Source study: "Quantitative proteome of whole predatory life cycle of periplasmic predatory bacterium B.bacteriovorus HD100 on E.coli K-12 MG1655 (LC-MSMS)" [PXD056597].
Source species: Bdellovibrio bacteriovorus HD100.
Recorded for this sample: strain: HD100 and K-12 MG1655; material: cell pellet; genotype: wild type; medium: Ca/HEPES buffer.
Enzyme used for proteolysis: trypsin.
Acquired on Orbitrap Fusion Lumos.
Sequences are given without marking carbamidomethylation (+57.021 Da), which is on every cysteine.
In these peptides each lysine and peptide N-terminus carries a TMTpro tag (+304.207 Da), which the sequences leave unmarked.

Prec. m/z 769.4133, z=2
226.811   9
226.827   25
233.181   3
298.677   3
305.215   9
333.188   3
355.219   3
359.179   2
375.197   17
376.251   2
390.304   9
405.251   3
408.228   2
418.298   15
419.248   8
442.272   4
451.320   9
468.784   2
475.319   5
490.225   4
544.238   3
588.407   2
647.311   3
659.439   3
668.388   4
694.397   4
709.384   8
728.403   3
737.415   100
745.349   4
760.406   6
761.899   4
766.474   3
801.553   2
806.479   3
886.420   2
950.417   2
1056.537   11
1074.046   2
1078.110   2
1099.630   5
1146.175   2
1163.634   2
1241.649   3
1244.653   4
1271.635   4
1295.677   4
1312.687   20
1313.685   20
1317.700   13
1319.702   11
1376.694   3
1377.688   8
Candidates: {"IGLAM[Oxidation]IEDAER": "99%"}
PTMs: oxidation on M5
Elemental formula: C59[13C]7H113N15[15N]2O22S
Precursor error: -1.4 ppm
Intensity explained: 48%
Bond coverage: 7 of 10
Source protein: cysteine synthase (Bd1710, Q6MMC6)
Measured neutral mass: 1536.812 Da
Stretches of unproven order: I6-E7, A9-R11
Marked peaks: tag ion (305.215) | y3 (375.197) | a1 (390.304) | b1 (418.298) | b2 (475.319) | y4 (490.225) | b3 (588.407) | b4 (659.439) | precursor-CH4SO++ (737.415) | precursor-H2O++ (760.406) | b5 (806.479) | y8-CH4SO (886.420) | y8 (950.417) | y10-CH4SO (1056.537) | b8-CH4SO (1099.630) | b8 (1163.634)